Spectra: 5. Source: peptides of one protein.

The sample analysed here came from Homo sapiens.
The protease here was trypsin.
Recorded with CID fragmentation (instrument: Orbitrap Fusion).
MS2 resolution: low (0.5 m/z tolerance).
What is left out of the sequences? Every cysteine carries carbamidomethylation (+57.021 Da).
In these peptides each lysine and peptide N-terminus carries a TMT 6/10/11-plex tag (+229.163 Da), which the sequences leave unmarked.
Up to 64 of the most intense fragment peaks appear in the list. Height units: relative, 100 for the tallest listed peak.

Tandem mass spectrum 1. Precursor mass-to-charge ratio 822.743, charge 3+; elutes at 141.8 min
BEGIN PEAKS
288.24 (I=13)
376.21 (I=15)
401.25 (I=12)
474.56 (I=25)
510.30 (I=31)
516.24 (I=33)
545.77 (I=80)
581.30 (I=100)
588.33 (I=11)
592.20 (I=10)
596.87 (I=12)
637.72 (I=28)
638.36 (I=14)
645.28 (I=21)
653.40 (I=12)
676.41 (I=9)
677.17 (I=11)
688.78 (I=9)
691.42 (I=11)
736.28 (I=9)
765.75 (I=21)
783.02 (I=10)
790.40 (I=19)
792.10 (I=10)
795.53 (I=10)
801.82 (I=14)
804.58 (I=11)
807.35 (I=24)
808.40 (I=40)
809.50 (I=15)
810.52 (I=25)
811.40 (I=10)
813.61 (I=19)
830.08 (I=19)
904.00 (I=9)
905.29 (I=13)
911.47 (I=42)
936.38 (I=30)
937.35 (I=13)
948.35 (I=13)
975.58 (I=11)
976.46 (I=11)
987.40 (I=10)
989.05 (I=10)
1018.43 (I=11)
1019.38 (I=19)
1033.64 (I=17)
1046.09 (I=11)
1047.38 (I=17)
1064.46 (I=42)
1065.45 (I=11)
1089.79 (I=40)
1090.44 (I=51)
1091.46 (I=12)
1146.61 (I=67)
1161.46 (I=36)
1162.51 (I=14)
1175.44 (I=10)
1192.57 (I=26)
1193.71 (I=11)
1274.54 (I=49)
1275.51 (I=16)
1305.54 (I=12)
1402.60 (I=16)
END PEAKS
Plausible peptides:
1. DSCVQEAAALQQQYEDILR 99%
Annotation:
y2	288.24
y3	401.25
y4	516.24
y5	645.28
y6	808.40
y7	936.38
y8	1064.46
y9	1192.57
y9^2	596.87
y10	1305.54
y10^2	653.40
y11^2	688.78
y17^2	1018.43
b3	592.20
b6	948.35
b7	1019.38
b7^2	510.30
b8	1090.44
b8^2	545.77
b9	1161.46
b9^2	581.30
b10	1274.54
b10^2	637.72
b11	1402.60
b12^2	765.75
b13^2	830.08
b14^2	911.47
b16^2	1033.64
b17^2	1089.79
b18^2	1146.61
y6 iso1	809.50
y7 iso1	937.35
y8 iso1	1065.45
b8 iso1	1091.46
b9 iso1	1162.51
y9 iso1	1193.71
b10 iso1	1275.51

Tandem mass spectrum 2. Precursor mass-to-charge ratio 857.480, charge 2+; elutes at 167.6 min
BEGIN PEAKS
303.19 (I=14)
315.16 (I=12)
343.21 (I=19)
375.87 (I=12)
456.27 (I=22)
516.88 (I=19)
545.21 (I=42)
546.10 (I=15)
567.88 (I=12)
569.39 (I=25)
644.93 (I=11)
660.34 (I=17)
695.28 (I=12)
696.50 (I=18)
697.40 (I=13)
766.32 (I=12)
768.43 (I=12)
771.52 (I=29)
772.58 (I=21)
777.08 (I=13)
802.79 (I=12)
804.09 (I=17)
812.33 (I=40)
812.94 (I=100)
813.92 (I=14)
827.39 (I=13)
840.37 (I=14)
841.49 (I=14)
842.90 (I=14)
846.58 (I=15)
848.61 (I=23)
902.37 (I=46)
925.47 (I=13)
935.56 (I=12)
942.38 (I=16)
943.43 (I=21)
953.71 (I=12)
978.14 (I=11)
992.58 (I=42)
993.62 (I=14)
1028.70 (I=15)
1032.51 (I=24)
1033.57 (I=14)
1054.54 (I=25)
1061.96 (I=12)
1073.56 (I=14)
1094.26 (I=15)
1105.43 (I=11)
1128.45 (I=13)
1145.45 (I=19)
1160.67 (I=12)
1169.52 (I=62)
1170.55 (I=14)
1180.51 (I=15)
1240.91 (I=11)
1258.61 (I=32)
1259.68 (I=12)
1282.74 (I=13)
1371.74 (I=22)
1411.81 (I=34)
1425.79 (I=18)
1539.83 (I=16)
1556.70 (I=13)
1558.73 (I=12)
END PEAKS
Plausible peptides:
1. LLIQDLEDIEQR 99%
Annotation:
y2	303.19
y4	545.21
y5	660.34
y7	902.37
y9	1145.45
y10	1258.61
y11	1371.74
b1	343.21
b2	456.27
b3	569.39
b5	812.33
b6	925.47
b7	1054.54
b8	1169.52
b9	1282.74
b10	1411.81
b11	1539.83
y9-NH3	1128.45
a1	315.16
prec-H2O^2	848.61
y4 iso1	546.10
b8 iso1	1170.55
y10 iso1	1259.68

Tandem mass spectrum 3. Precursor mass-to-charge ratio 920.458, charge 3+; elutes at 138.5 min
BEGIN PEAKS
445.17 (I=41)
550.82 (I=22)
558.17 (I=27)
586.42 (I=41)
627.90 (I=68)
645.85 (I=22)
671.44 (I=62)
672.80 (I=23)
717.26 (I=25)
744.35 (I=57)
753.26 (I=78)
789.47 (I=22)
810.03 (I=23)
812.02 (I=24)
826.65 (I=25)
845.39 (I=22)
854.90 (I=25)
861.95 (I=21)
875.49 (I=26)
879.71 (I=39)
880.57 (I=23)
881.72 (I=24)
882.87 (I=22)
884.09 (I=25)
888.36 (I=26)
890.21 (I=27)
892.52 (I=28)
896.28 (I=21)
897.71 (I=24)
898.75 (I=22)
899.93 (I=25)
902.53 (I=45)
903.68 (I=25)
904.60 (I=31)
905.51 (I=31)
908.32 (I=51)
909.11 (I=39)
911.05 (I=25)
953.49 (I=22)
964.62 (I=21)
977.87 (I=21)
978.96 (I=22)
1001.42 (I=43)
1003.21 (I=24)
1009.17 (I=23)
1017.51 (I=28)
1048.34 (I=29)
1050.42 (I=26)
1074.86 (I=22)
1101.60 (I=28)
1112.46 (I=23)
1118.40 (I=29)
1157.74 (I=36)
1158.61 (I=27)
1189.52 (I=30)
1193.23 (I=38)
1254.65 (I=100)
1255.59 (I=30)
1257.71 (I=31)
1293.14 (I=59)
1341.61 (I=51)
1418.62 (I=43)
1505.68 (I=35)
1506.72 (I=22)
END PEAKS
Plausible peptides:
1. EESDVDLTATQSPGVQEWLAQAR 99%
Annotation:
y4	445.17
y6	744.35
y8	1001.42
y11	1254.65
y11^2	627.90
y12	1341.61
y12^2	671.44
b5	789.47
b7	1017.51
b8	1118.40
b9	1189.52
b11	1418.62
b12	1505.68
b12^2	753.26
b15^2	879.71
b18^2	1101.60
b21^2	1257.71
b22^2	1293.14
y5 or b3-NH3	558.17
y10 or b19^2	1157.74
y11 iso1	1255.59
b12 iso1	1506.72

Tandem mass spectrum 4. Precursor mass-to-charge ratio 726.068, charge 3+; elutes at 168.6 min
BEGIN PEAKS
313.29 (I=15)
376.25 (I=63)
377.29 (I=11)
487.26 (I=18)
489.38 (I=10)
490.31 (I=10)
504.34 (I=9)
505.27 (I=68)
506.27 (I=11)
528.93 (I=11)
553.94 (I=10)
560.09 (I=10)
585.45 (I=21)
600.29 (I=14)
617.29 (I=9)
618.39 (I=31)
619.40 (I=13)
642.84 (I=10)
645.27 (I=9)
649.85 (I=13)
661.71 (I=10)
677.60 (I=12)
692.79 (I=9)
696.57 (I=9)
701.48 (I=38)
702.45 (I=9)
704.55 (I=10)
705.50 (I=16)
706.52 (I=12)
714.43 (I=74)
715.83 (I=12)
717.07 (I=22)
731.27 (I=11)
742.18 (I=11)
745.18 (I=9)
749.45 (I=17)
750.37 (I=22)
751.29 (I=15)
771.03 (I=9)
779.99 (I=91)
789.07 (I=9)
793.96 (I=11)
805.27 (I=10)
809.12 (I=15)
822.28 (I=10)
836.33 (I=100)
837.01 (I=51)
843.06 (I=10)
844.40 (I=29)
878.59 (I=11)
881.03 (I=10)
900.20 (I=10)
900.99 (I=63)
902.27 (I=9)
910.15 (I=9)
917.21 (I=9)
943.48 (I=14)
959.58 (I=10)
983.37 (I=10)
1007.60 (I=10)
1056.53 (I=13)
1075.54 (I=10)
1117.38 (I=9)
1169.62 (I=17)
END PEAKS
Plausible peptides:
1. VSQNGDILIEEMIEK 99%
Annotation:
y1	376.25
y2	505.27
y3	618.39
y4	749.45
y5	878.59
y6	1007.60
y6^2	504.34
y8^2	617.29
y13^2	881.03
b7	943.48
b8	1056.53
b8^2	528.93
b9	1169.62
b9^2	585.45
b10^2	649.85
b11^2	714.43
b12^2	779.99
b13^2	836.33
b14^2	900.99
y2-H2O	487.26
b11-H2O^2	705.50
b12-H2O^2	771.03
y1 iso1	377.29
y2 iso1	506.27
y3 iso1	619.40

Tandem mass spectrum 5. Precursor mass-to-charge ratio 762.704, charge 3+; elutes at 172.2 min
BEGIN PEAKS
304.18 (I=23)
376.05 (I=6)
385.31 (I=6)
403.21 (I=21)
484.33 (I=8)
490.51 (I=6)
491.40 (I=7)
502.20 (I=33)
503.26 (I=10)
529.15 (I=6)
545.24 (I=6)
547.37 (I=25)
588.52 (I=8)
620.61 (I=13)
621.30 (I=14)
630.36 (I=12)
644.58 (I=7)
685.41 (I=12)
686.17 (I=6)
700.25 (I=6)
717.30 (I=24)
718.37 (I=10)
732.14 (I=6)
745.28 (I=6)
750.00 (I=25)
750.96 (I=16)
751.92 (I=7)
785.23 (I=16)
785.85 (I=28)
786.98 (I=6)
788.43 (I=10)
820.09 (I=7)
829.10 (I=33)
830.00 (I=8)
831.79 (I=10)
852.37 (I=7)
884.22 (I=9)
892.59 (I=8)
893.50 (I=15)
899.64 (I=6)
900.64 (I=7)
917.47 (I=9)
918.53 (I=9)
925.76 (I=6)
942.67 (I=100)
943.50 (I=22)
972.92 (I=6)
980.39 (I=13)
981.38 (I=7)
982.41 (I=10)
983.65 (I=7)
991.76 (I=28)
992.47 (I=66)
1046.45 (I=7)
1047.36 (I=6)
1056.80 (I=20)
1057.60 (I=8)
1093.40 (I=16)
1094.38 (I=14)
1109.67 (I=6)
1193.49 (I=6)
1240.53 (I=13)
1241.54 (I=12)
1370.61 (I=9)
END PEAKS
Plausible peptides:
1. AEDCFQLFEEASQVVER 99%
Annotation:
y2	304.18
y3	403.21
y4	502.20
y5	630.36
y6	717.30
y7	788.43
y8	917.47
y9	1046.45
y10	1193.49
b3	545.24
b5	852.37
b6	980.39
b7	1093.40
b7^2	547.37
b8	1240.53
b8^2	621.30
b9^2	685.41
b10^2	750.00
b11^2	785.85
b12^2	829.10
b14^2	942.67
b15^2	992.47
b16^2	1056.80
y4-H2O	484.33
y6-NH3	700.25
y4 iso1	503.26
y6 iso1	718.37
b6 iso1	981.38
b7 iso1	1094.38
b8 iso1	1241.54

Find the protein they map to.
Nesprin-1 (SYNE1, Q8NF91).